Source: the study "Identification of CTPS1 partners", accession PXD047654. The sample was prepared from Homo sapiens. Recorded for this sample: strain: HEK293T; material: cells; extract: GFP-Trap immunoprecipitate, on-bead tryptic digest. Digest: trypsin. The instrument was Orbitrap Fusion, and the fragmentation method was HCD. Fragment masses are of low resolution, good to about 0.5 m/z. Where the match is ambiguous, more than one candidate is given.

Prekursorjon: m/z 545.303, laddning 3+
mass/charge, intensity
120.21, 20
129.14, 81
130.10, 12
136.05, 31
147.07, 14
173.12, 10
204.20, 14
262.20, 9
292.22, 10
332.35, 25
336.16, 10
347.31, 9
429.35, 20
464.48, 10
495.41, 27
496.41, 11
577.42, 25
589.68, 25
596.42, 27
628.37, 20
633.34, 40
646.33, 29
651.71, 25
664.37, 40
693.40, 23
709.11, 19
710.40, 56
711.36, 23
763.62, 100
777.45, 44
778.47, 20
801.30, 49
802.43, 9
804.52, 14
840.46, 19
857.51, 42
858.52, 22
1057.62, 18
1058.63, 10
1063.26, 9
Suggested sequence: KYATLSLFNTYKGK
Match probability: 99%
Runners-up: -
PTMs: none | Elemental formula: C77H120N18O21 | Bonds covered: 10 of 13 | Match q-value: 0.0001 | Organism: Homo sapiens
Assignments:
* 120.21 = imm(F)
* 129.14 = y1-H2O
* 136.05 = imm(Y)
* 147.07 = y1
* 204.20 = y2
* 292.22 = b2
* 332.35 = y3
* 429.35 = y7++
* 495.41 = y4
* 496.41 = y4 13C
* 577.42 = b5
* 596.42 = y5
* 646.33 = b6-H2O
* 651.71 = b11++
* 664.37 = b6
* 693.40 = y6-NH3
* 710.40 = y6
* 711.36 = y6 13C
* 777.45 = b7
* 778.47 = b7 13C
* 840.46 = y7-NH3
* 857.51 = y7
* 858.52 = y7 13C
* 1057.62 = y9
* 1058.63 = y9 13C